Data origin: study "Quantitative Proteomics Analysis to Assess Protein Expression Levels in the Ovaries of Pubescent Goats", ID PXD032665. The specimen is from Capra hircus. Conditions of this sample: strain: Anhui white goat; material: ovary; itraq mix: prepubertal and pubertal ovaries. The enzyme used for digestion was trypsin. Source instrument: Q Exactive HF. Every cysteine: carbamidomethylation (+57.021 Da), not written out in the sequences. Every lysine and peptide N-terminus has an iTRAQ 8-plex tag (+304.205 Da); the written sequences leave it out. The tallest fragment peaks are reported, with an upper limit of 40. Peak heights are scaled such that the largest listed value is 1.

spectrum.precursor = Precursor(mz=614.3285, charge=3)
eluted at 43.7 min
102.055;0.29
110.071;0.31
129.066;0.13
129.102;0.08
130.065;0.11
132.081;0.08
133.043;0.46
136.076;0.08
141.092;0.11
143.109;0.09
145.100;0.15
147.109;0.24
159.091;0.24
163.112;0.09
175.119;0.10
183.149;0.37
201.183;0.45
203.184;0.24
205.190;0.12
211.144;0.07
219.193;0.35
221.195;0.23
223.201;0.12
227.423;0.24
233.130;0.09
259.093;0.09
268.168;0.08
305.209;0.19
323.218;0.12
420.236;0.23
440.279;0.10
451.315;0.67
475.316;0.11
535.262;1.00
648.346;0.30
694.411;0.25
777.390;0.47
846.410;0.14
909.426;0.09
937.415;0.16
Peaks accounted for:
* 102.055 = E immonium
* 133.043 = C(cam) immonium
* 159.091 = W immonium
* 305.209 = intact tag
* 420.236 = b1
* 451.315 = y1
* 535.262 = b2
* 648.346 = b3
* 694.411 = y3
* 777.390 = b4
* 909.426 = a5
* 937.415 = b5
Possible peptides:
1. DDIECPLGWK: 99%
PTMs: only the fixed ones
Chemical formula: C68[13C]14H129N19[15N]2O24S
Theoretical neutral mass: 1839.9650 Da
Precursor mass error: -0.7 ppm
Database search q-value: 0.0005
Measured neutral mass: 1839.964 Da
Residues whose order the peaks leave open: P6-L7, G8-W9